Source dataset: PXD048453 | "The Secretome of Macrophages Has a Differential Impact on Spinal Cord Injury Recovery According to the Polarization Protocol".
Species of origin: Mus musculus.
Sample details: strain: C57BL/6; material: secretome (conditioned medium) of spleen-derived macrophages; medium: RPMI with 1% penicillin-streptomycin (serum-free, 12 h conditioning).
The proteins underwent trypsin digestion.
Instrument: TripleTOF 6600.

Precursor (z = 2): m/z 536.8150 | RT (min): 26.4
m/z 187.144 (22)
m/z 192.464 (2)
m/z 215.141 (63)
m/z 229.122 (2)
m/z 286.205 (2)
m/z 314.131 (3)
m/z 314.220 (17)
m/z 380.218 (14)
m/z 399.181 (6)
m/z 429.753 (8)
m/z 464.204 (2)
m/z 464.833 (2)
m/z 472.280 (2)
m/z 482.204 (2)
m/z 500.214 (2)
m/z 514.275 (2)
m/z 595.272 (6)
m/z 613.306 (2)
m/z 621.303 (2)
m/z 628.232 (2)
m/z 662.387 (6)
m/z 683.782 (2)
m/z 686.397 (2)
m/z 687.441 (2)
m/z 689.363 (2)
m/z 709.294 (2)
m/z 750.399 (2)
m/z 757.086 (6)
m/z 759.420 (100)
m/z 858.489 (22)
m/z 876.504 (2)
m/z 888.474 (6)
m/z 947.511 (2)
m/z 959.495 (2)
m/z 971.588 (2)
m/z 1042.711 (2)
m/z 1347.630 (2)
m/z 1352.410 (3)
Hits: {"TLVPATETIK": "90%"}
PTMs: none | Chemical formula: C48H85N11O16 | Share of listed intensity explained: 77% | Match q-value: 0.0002 | Protein: Prosaposin (Psap, Q61207) | Residues: 283-292 | Organism: Mus musculus | Observed mass: 1071.615 Da
Annotated peaks: 187.144 is a2, 215.141 is b2, 286.205 is a3, 314.220 is b3, 380.218 is y7^2+, 429.753 is y8^2+, 472.280 is y4-H2O, 662.387 is y6, 759.420 is y7, 858.489 is y8, 971.588 is y9